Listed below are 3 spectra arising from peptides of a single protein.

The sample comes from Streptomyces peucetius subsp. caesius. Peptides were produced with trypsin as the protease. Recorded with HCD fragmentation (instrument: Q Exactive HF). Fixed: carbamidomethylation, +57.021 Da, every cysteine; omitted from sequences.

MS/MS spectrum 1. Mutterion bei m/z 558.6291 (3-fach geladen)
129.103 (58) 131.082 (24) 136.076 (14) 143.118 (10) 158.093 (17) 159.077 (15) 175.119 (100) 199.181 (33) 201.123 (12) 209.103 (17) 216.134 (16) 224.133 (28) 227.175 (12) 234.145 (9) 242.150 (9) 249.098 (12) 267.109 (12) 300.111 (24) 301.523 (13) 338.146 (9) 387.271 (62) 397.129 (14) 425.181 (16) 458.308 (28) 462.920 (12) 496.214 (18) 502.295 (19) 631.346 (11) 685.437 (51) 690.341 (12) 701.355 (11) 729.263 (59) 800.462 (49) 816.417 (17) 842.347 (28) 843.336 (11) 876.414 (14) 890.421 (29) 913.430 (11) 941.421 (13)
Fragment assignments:
175.119 → y1 +R
387.271 → y3 +VL
458.308 → y4 +A
685.437 → y7 +GGL
800.462 → y8 +D
462.920 → y13+++
159.077 → b2 +SA
425.181 → b4 +EH
496.214 → b5 +A
158.093 → y1-NH3
131.082 → a2
209.103 → int. HA
216.134 → int. SK
242.150 → int. GLA
249.098 → int. EH-H2O
267.109 → int. EH
338.146 → int. AEH
136.076 → imm. Y
Proposed sequence: SAEHAYSKDGGLAVLR
Chance of being right: 0.99
Could also be: n/a

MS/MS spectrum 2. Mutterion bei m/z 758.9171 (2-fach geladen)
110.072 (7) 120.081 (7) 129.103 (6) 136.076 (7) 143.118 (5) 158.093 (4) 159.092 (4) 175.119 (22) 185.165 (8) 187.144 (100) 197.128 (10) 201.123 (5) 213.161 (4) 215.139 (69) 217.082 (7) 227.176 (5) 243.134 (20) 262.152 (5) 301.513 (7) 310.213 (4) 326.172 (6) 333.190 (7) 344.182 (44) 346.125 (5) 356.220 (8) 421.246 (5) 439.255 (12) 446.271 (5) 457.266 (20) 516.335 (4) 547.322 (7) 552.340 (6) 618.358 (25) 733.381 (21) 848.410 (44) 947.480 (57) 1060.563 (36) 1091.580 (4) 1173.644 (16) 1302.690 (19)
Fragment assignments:
175.119 → y1 +R
262.152 → y2 +S
333.190 → y3 +A
446.271 → y4 +L
547.322 → y5 +T
618.358 → y6 +A
733.381 → y7 +D
848.410 → y8 +D
947.480 → y9 +V
1060.563 → y10 +L
1173.644 → y11 +L
1302.690 → y12 +E
215.139 → b2 +TI
344.182 → b3 +E
457.266 → b4 +L
158.093 → y1-NH3
197.128 → b2-H2O
326.172 → b3-H2O
439.255 → b4-H2O
552.340 → b5-H2O
187.144 → a2
185.165 → int. LV-CO
213.161 → int. LV
227.176 → int. LL
243.134 → int. IE
356.220 → int. IEL
Proposed sequence: TIELLVDDATLASR
Chance of being right: 0.99
Could also be: n/a

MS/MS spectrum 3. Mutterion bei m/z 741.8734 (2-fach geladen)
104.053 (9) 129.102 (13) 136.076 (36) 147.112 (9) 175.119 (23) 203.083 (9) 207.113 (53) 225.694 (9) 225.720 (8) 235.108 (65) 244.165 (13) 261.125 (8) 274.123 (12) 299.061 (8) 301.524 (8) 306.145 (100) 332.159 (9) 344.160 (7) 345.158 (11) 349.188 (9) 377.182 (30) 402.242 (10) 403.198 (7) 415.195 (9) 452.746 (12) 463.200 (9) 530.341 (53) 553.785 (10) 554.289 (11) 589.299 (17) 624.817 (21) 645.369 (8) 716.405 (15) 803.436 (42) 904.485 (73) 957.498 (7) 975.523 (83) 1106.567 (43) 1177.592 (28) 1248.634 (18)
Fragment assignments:
175.119 → y1 +R
402.242 → y4 +GAV
530.341 → y5 +K
645.369 → y6 +D
716.405 → y7 +A
803.436 → y8 +S
904.485 → y9 +T
452.746 → y9++
975.523 → y10 +A
1106.567 → y11 +M
553.785 → y11++
1177.592 → y12 +A
589.299 → y12++
1248.634 → y13 +A
624.817 → y13++
235.108 → b2 +AY
306.145 → b3 +A
377.182 → b4 +A
207.113 → a2
349.188 → a4
203.083 → int. AM
274.123 → int. AAM
345.158 → int. AAMA
104.053 → imm. M
136.076 → imm. Y
554.289 → y11++ isotope
Proposed sequence: AYAAMATSADKGAVR
Chance of being right: 0.99
Could also be: n/a

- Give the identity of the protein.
  Dihydroxy-acid dehydratase (ilvD, A0ABY6I9G1).

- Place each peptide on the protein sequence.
  SAEHAYSKDGGLAVLR (417-432), TIELLVDDATLASR (561-574), AYAAMATSADKGAVR (597-611).

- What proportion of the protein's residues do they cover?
  The peptides include 45 of the 617 residues of the protein (7%).